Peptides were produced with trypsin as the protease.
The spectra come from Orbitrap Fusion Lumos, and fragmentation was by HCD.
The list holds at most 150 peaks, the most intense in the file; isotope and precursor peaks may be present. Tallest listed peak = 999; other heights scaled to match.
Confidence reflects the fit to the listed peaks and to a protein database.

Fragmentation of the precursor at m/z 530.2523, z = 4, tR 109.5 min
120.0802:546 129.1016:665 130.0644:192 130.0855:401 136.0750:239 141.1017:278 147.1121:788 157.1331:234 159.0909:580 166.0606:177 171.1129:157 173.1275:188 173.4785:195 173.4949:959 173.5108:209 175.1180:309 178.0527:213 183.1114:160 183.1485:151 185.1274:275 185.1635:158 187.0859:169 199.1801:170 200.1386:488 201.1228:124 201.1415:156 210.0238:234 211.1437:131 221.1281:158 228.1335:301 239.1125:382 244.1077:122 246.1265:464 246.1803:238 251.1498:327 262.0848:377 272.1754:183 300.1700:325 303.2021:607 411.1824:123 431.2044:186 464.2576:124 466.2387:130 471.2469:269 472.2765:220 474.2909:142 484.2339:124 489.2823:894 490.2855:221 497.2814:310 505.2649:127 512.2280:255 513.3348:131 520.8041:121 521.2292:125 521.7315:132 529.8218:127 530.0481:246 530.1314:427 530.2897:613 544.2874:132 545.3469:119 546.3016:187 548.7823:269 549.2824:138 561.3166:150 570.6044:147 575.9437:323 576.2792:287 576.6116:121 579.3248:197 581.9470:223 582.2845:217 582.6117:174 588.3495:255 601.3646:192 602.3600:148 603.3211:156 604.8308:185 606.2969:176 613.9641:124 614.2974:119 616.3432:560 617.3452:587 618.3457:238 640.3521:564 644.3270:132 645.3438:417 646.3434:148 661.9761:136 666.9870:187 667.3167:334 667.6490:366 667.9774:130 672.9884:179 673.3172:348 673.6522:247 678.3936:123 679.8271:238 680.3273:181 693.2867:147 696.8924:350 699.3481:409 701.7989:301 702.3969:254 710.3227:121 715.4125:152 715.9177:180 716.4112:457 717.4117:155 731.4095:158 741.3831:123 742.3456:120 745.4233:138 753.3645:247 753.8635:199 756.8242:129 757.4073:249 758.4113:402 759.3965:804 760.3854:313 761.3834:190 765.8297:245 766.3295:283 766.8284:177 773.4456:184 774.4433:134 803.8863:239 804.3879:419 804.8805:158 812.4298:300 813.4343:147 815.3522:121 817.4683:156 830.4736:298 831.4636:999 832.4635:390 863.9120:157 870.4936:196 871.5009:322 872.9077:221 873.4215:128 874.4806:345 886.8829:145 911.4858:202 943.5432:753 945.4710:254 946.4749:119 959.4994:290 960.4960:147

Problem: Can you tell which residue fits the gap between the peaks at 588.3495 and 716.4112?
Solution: Peak-to-peak difference 128.0617; matches glutamine (Q), residue mass 128.0586.

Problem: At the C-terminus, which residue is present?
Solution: It is lysine (K).

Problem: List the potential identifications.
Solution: TC[+57.0215]IHTFFDHQDQVWGVK (99%)

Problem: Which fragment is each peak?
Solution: 147.1121 y1; 246.1803 y2; 303.2021 y3; 489.2823 y4; 588.3495 y5; 716.4112 y6; 959.4994 y8; 548.7823 y9²⁺; 606.2969 y10²⁺; 679.8271 y11²⁺; 753.3645 y12²⁺; 803.8863 y13²⁺; 581.9470 y14³⁺; 672.9884 y16³⁺; 262.0848 b2; 512.2280 b4; 701.7989 b11²⁺; 765.8297 b12²⁺; 815.3522 b13²⁺; 129.1016 y1-H2O; 130.0855 y1-NH3; 471.2469 y8-H2O²⁺; 863.9120 y14-NH3²⁺; 742.3456 b6-H2O; 693.2867 b11-NH3²⁺; 756.8242 b12-H2O²⁺; 484.2339 a4; 411.1824 internal C[+57.0215]IH; 120.0802 immonium F; 159.0909 immonium W; 490.2855 y4 13C; 549.2824 y9²⁺ 13C; 582.2845 y14³⁺ 13C; 673.3172 y16³⁺ 13C; 673.6522 y16³⁺ 13C2; 680.3273 y11²⁺ 13C; 717.4117 y6 13C; 753.8635 y12²⁺ 13C; 766.3295 b12²⁺ 13C; 766.8284 b12²⁺ 13C2; 804.3879 y13²⁺ 13C; 960.4960 y8 13C

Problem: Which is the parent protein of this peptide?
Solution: Superkiller complex protein 8 (Skic8, Q9ERF3), residues 265 to 281.

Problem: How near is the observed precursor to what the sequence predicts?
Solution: Against the calculated m/z of 530.2520, the error is +0.6 ppm.

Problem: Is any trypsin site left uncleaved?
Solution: Zero.